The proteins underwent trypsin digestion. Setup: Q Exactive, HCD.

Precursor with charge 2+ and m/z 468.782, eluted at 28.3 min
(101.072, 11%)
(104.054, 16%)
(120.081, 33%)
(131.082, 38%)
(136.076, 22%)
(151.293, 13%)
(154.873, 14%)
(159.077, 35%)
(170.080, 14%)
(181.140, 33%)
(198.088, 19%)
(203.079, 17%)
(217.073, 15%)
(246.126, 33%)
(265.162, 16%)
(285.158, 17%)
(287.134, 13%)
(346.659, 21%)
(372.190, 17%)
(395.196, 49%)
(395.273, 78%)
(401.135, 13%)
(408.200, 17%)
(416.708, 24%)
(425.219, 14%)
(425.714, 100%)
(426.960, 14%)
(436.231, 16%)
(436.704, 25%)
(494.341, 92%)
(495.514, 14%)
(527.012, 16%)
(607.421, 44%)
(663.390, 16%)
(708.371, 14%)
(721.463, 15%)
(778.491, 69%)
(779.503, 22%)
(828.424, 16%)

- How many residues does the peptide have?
  9 residues.

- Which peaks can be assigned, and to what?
  181.140: y1; 395.273: y3; 494.341: y4; 607.421: y5; 721.463: y6; 778.491: y7; 159.077: b2; 265.162: y2-NH3; 198.088: b3-H2O; 425.219: b5-H2O; 131.082: a2; 285.158: internal-GNL; 372.190: internal-SGNL

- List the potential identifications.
  1. ASGNLVITR[+6.0201], 99%

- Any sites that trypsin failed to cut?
  Zero.

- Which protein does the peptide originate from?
  Structural maintenance of chromosomes protein 5 (SMC5, Q8IY18), residues 130 to 138.

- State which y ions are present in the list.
  y1, y3, y4, y5, y6 and y7.

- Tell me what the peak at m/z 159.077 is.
  The peak at m/z 159.077 is b2: the first 2 residues (AS), charge 1+.